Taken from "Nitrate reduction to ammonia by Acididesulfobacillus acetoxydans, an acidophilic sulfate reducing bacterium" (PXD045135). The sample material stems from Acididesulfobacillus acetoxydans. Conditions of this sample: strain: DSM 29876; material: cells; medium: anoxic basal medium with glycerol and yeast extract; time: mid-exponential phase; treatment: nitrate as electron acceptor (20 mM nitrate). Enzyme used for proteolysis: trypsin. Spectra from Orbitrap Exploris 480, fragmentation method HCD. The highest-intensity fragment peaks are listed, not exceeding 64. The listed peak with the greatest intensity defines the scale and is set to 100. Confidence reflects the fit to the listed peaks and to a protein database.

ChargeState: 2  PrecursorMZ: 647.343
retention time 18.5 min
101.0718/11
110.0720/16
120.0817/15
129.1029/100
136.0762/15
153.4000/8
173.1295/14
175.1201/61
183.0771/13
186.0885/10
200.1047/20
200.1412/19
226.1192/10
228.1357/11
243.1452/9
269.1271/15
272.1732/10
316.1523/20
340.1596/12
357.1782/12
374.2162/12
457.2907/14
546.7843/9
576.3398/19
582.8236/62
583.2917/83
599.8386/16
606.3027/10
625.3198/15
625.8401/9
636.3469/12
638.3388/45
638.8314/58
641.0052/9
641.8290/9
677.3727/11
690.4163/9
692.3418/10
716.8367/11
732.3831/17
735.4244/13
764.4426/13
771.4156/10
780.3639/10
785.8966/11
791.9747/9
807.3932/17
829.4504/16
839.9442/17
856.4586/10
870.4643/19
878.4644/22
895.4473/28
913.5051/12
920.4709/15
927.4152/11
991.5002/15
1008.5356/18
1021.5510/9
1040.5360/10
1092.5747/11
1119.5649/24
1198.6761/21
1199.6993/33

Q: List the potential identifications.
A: ERIYNMIAQR
Est. probability: 99%

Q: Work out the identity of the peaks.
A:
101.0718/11 [Imm-Q]
110.0720/16 [?]
120.0817/15 [?]
129.1029/100 [?]
136.0762/15 [Imm-Y]
153.4000/8 [?]
173.1295/14 [?]
175.1201/61 [y1]
183.0771/13 [?]
186.0885/10 [?]
200.1047/20 [?]
200.1412/19 [?]
226.1192/10 [?]
228.1357/11 [?]
243.1452/9 [?]
269.1271/15 [b2-NH3]
272.1732/10 [?]
316.1523/20 [?]
340.1596/12 [?]
357.1782/12 [?]
374.2162/12 [y3]
457.2907/14 [?]
546.7843/9 [?]
576.3398/19 [?]
582.8236/62 [y9^2+]
583.2917/83 [?]
599.8386/16 [?]
606.3027/10 [?]
625.3198/15 [?]
625.8401/9 [?]
636.3469/12 [?]
638.3388/45 [precursor-H2O^2+]
638.8314/58 [precursor-NH3^2+]
641.0052/9 [?]
641.8290/9 [?]
677.3727/11 [?]
690.4163/9 [?]
692.3418/10 [?]
716.8367/11 [?]
732.3831/17 [y6]
735.4244/13 [?]
764.4426/13 [?]
771.4156/10 [?]
780.3639/10 [?]
785.8966/11 [?]
791.9747/9 [?]
807.3932/17 [b6]
829.4504/16 [?]
839.9442/17 [?]
856.4586/10 [?]
870.4643/19 [?]
878.4644/22 [?]
895.4473/28 [y7]
913.5051/12 [?]
920.4709/15 [b7]
927.4152/11 [?]
991.5002/15 [b8]
1008.5356/18 [y8]
1021.5510/9 [?]
1040.5360/10 [?]
1092.5747/11 [?]
1119.5649/24 [b9]
1198.6761/21 [?]
1199.6993/33 [?]